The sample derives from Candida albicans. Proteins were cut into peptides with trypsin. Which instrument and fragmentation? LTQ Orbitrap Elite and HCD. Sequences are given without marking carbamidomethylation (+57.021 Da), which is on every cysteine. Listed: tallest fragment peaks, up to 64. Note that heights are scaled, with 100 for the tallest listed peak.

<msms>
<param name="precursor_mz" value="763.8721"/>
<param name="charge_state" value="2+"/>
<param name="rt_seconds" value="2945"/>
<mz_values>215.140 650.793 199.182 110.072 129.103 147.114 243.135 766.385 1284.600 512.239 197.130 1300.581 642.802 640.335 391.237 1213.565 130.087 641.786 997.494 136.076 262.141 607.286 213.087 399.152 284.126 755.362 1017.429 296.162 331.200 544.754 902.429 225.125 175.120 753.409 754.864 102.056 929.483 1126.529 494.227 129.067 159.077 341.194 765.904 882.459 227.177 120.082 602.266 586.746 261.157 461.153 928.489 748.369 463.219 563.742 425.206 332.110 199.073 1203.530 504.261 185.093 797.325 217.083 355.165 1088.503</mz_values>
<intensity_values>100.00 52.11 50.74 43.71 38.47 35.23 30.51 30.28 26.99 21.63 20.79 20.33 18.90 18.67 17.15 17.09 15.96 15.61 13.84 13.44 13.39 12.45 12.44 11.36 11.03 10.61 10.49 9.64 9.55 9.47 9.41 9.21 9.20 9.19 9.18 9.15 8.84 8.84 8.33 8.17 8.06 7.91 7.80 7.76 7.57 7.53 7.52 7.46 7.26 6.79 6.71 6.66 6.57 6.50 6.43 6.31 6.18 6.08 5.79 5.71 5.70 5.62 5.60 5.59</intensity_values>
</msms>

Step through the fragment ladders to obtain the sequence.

In neutral form, the 2+ precursor at m/z 763.8721 has a mass of 1525.730 Da.

Beginning at water plus a proton (19.018), read the y ions from the C-terminus:
y1 147.114: +128.096 = K
y2 262.141: +115.027 = D
y3 425.206: +163.065 = Y
y4 512.239: +87.033 = S
y5 640.335: +128.096 = K
y7 882.459: +242.124 = a gap that may be E + L/I, or K + N (this step gives no order)
y8 997.494: +115.035 = D
y9 1126.529: +129.035 = E
y10 1213.565: +87.036 = S
y11 1284.600: +71.035 = A
Between the last y ion and the whole peptide (MH+): 242.14 = a gap that may be E + L/I, or K + N (this step gives no order)

Partial sequence: (242.14 Da)ASED(242.124 Da)KSYDK.

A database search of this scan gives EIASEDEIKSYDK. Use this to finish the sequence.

Gap 242.14 -> EI (242.127)
Gap 242.124 -> EI (242.127)
Calculated mass 1525.715 Da; observed 1525.730 Da.

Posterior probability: 99%
Fragment assignments:
147.114  y1 +K
262.141  y2 +D
425.206  y3 +Y
512.239  y4 +S
640.335  y5 +K
882.459  y7 +EI
997.494  y8 +D
1126.529  y9 +E
1213.565  y10 +S
607.286  y10++
1284.600  y11 +A
642.802  y11++
243.135  b2 +EI
129.103  y1-H2O
130.087  y1-NH3
494.227  y4-H2O
225.125  b2-H2O
296.162  b3-H2O
102.056  a1
215.140  a2
754.864  precursor-H2O++
755.362  precursor-NH3++
159.077  int(AS)
199.073  int(SE-H2O)
217.083  int(SE)
332.110  int(SED)
461.153  int(SEDE)
136.076  imm Y